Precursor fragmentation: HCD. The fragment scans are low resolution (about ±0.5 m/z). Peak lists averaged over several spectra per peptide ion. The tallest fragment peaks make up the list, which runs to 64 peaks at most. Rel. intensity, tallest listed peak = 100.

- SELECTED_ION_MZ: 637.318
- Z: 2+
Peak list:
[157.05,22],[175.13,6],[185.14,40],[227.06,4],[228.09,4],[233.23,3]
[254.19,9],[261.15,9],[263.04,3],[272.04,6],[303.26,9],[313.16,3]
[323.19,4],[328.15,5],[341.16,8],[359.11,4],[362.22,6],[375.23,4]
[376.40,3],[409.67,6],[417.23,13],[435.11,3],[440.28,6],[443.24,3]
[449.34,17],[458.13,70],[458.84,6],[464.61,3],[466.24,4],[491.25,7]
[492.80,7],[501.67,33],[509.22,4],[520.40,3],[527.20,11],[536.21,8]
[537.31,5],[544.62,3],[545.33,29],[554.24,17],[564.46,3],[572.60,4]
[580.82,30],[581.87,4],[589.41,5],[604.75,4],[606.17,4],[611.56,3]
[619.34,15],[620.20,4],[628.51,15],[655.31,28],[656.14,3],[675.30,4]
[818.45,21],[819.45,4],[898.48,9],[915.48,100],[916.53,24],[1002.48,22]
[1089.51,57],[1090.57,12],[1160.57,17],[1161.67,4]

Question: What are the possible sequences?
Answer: IASSPYTHNQR
Estimated confidence: 0.99

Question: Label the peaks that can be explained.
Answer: {"175.13": "y1 +R", "303.26": "y2 +Q", "417.23": "y3 +N", "554.24": "y4 +H", "655.31": "y5 +T", "328.15": "y5²⁺", "818.45": "y6 +Y", "409.67": "y6²⁺", "915.48": "y7 +P", "458.13": "y7²⁺", "1002.48": "y8 +S", "501.67": "y8²⁺", "1089.51": "y9 +S", "545.33": "y9²⁺", "1160.57": "y10 +A", "580.82": "y10²⁺", "185.14": "b2 +IA", "272.04": "b3 +S", "359.11": "b4 +S", "619.34": "b6 +PY", "898.48": "y7-NH3", "449.34": "y7-H2O²⁺", "254.19": "b3-H2O", "341.16": "b4-H2O", "157.05": "a2 or y1-H2O", "536.21": "y4-H2O or y9-H2O²⁺", "628.51": "p-H2O²⁺", "620.20": "b6 13C", "656.14": "y5 13C", "819.45": "y6 13C", "916.53": "y7 13C", "1090.57": "y9 13C", "1161.67": "y10 13C"}